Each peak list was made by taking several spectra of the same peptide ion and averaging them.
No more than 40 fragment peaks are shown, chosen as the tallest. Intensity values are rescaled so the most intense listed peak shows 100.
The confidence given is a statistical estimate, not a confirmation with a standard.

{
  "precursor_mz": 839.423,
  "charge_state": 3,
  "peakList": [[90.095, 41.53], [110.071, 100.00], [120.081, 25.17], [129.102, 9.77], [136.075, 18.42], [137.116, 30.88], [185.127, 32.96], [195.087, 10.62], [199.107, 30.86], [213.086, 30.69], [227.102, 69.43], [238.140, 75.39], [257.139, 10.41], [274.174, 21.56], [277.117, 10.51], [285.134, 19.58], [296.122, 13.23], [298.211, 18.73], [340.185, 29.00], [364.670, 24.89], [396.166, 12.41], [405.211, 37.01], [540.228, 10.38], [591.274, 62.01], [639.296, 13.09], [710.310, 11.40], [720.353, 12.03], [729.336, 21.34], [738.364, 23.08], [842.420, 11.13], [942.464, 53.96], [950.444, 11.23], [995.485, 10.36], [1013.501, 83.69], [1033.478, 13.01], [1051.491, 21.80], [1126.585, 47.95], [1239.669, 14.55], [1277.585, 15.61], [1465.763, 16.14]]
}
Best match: K[+8.0142]HFESTPDTPEIIATIHGEGYR[+10.0083]
Certainty: 0.99
Alternative assignments: none found
PTMs: a heavy SILAC label on K1 and a heavy SILAC label on R22
Theoretical neutral mass: 2515.2462 Da
Intensity explained: 80%
Bonds covered: 12 of 21
Assignments:
110.071  immonium H
120.081  immonium F
136.075  immonium Y
185.127  y1
195.087  internal HG
199.107  internal TP
213.086  internal PD
227.102  internal PE
257.139  internal HF-CO
274.174  b2
277.117  internal FE
285.134  internal HF
298.211  internal IIA
340.185  internal PEI
364.670  y6++
405.211  y3
540.228  internal PDTPE
591.274  y5
639.296  b11++
720.353  b6-H2O
738.364  b6
942.464  y8
950.444  b8
995.485  y9-H2O
1013.501  y9
1033.478  b9-H2O
1051.491  b9
1126.585  y10
1239.669  y11
1277.585  b11
1465.763  y13

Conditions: Origin (species): Escherichia coli. Fragmented by HCD.